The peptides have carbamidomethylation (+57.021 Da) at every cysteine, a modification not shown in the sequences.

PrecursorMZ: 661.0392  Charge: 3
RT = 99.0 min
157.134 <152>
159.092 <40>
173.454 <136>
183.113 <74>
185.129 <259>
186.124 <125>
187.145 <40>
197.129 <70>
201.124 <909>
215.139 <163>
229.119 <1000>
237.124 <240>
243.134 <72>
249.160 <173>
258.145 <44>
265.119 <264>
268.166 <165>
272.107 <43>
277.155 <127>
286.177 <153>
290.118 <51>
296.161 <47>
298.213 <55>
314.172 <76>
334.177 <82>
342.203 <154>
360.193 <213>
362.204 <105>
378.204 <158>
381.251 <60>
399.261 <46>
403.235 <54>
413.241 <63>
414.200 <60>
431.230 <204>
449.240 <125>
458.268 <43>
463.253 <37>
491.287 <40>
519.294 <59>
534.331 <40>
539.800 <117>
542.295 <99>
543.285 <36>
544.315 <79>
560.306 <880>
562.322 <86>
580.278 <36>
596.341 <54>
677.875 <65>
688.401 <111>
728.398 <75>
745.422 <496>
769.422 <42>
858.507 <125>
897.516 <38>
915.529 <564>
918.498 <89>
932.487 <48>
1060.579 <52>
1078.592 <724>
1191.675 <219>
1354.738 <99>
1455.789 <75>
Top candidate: VEIALTYIYGIGKPTSQK
Assignment confidence: 99%
Modifications: none
Theoretical neutral mass: 1980.0932 Da
Mass error: +1.3 ppm
Matched intensity: 88%
Backbone bonds with an ion: 14 of 17
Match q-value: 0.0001
Protein match: Small ribosomal subunit protein uS13 (rpsM, Q8RE41)
Precursor neutral mass: 1980.096 Da
Residues the ladder does not order: V1-E2, S16-K18
Annotated peaks:
y(3)	362.204
y(4)	463.253
y(5)	560.306
y(6)	688.401
y(7)	745.422
y(8)	858.507
y(9)	915.529
y(9)^2	458.268
y(10)	1078.592
y(10)^2	539.800
y(11)	1191.675
y(11)^2	596.341
y(12)	1354.738
y(12)^2	677.875
y(13)	1455.789
y(13)^2	728.398
b(2)	229.119
b(3)	342.203
b(4)	413.241
y(2)-17	258.145
y(5)-18	542.295
y(9)-18	897.516
y(10)-18	1060.579
a(2)	201.124
internal IA-28	157.134
internal IA	185.129
internal GK	186.124
internal LT-28	187.145
internal LT-18	197.129
internal LT	215.139
internal TY-28	237.124
internal EI	243.134
internal YI-28	249.160
internal TY	265.119
internal ALT-18	268.166
internal YI	277.155
internal ALT	286.177
internal EIA-18	296.161
internal IAL	298.213
internal EIA	314.172
internal IYG	334.177
internal LTY-18	360.193
internal LTY	378.204
internal IALT	399.261
internal PTSQ	414.200
internal ALTY	449.240
internal LTYI	491.287

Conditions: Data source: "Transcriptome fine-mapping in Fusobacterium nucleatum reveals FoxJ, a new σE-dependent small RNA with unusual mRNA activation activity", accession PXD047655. The sample was prepared from Fusobacterium nucleatum subsp. nucleatum ATCC 23726. Experimental condition: strain: ATCC 23726; material: cells; genome: NZ_CP028109.1. Enzyme used for proteolysis: trypsin. The mass spectrometer used was Orbitrap Fusion, with HCD as the fragmentation method.